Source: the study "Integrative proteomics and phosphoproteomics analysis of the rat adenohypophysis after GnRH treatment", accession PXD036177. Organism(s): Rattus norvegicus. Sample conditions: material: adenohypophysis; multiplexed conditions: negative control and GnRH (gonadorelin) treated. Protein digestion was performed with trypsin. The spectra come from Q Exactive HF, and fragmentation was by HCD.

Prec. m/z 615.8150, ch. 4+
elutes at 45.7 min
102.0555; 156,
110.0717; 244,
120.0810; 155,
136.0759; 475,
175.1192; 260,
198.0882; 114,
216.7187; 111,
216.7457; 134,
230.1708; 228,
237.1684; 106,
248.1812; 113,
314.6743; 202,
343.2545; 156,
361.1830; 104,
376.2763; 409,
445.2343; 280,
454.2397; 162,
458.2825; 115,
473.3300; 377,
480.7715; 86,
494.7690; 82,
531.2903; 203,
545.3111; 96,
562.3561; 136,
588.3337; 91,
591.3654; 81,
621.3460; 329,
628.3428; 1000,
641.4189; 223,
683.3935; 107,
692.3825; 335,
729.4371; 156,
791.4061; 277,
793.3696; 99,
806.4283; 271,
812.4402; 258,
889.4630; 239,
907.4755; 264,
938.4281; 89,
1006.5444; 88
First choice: [TMT6plex]-DLYANTVLSGGTTM[Oxidation]YPGIADR
Match confidence: 99%
Modifications: a TMT 6/10/11-plex tag on the N-terminus and oxidation on M14
Chemical formula: C104[13C]4H171N26[15N]O36S
Theoretical neutral mass: 2459.2205 Da
Error: +4.2 ppm
Intensity explained: 52%
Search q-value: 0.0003
Measured neutral mass: 2459.231 Da
Fragment assignments:
175.1192 y1+ +R
361.1830 y3+ +AD
531.2903 y5+ +GI
628.3428 y6+ +P
314.6743 y6++
791.4061 y7+ +Y
458.2825 b2+ +[TMT6plex]-DL
621.3460 b3+ +Y
692.3825 b4+ +A
806.4283 b5+ +N
907.4755 b6+ +T
1006.5444 b7+ +V
889.4630 b6-H2O+
136.0759 imm(Y)
230.1708 whole tag